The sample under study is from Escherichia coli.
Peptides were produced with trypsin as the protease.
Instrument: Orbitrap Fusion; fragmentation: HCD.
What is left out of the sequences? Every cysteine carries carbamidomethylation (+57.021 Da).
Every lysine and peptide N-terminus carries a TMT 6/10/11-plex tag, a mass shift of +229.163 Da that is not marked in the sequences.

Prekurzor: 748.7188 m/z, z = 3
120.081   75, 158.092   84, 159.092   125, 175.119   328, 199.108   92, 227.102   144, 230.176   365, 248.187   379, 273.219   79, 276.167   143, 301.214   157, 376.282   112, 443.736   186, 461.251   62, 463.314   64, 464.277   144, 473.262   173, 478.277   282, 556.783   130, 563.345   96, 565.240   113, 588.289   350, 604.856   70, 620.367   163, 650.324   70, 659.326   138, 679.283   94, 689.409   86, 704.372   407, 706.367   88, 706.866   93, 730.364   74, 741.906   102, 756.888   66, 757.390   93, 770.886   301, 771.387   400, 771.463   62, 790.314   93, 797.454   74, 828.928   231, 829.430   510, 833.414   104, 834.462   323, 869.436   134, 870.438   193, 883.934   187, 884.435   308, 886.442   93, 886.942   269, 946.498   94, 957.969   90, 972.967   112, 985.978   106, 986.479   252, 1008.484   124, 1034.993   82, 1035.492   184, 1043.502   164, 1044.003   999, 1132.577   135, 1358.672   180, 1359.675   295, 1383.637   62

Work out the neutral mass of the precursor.
2243.135 Da, where the mass equals 3 times (m/z − 1.00728).

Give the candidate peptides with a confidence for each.
AGDDAARPEWLEPEFGVR (confidence 99%)

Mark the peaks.
y_1 175.119; y_4 478.277; y_6 704.372; y_7 833.414; y_8 946.498; y_9 1132.577; y_11 1358.672; y_14²⁺ 828.928; b_3 473.262; b_4 588.289; b_5 659.326; b_6 730.364; b_7²⁺ 443.736; b_9²⁺ 556.783; b_11²⁺ 706.367; b_12²⁺ 770.886; b_14²⁺ 883.934; b_16²⁺ 985.978; y_1-NH3 158.092; y_4-NH3 461.251; b_7-NH3 869.436; immonium F 120.081; immonium W 159.092; b_11²⁺ iso1 706.866; b_12²⁺ iso1 771.387; b_14²⁺ iso1 884.435; y_11 iso1 1359.675

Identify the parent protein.
DNA gyrase subunit A (gyrA, P0AES4), residues 427 to 444.